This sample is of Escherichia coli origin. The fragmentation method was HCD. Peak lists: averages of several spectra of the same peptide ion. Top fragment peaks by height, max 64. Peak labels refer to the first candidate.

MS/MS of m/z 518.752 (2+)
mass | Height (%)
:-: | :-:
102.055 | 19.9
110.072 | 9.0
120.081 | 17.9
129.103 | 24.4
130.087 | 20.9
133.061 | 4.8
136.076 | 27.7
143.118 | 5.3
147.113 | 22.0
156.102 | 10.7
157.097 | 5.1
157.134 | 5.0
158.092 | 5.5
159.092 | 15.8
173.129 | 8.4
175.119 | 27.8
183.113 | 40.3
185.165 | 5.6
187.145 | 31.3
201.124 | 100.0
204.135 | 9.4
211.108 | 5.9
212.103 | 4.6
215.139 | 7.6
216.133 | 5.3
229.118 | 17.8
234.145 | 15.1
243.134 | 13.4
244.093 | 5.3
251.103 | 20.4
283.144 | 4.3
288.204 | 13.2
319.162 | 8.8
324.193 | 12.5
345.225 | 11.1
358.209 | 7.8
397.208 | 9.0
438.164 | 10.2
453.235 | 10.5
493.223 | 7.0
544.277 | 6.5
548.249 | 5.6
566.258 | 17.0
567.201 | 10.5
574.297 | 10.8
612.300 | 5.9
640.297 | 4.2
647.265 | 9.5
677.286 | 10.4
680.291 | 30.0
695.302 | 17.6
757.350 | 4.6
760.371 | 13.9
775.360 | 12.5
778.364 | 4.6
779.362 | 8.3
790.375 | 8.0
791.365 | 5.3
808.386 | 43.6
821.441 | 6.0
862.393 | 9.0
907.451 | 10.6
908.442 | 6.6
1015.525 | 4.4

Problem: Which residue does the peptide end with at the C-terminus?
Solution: Lysine (K)

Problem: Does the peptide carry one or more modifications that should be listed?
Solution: Yes. Modification entry: a sodium ion in place of a proton on E4.

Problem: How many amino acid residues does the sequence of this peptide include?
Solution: The peptide is 8 residues long.

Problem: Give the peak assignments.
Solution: {"147.113": "y1", "234.145": "y2", "397.208": "y3", "544.277": "y4", "695.302": "y5", "808.386": "y6", "907.451": "y7", "229.118": "b2", "493.223": "b4", "640.297": "b5", "129.103": "y1-H2O", "130.087": "y1-NH3", "216.133": "y2-H2O", "677.286": "y5-H2O", "790.375": "y6-H2O", "791.365": "y6-NH3", "211.108": "b2-H2O", "324.193": "b3-H2O", "102.055": "a1", "201.124": "a2", "612.300": "a5", "251.103": "int. YS", "120.081": "F immonium", "136.076": "Y immonium", "908.442": "y7 iso1"}

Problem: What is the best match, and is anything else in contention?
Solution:
#1 EVIEFYSK, carrying a sodium ion in place of a proton (+21.982 Da) at an undetermined site, probability 0.99

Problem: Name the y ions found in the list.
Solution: y1, y2, y3, y4, y5, y6 and y7.

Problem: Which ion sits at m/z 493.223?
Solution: m/z 493.223: b4, the first 4 residues (EVIE), charge 1+.

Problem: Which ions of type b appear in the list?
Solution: b2, b4 and b5.

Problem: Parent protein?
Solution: Trigger factor (tig, P0A850), residues 383 to 390.